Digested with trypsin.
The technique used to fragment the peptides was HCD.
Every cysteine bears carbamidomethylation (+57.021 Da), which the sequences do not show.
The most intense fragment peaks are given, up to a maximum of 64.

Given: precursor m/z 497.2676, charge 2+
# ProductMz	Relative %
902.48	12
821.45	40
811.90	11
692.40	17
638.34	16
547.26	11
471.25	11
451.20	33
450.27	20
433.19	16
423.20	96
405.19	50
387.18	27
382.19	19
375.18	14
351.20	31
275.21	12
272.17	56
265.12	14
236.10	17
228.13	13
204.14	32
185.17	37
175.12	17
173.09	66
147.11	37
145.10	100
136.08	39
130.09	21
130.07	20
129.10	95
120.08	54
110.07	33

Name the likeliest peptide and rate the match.
TAEEIVFGK
Posterior probability: 99%

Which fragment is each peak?
145.10 = a2; 129.10 = y1-H2O; 173.09 = b2; 120.08 = imm(F); 821.45 = y7; 147.11 = y1; 204.14 = y2; 351.20 = y3; 130.09 = y1-NH3; 450.27 = y4; 692.40 = y6; 471.25 = internal EEIV

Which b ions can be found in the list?
b2.

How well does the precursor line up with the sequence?
Calculation gives m/z 497.2662, hence an error of +2.8 ppm.

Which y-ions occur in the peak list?
y1, y2, y3, y4, y6 and y7.

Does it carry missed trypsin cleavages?
Zero.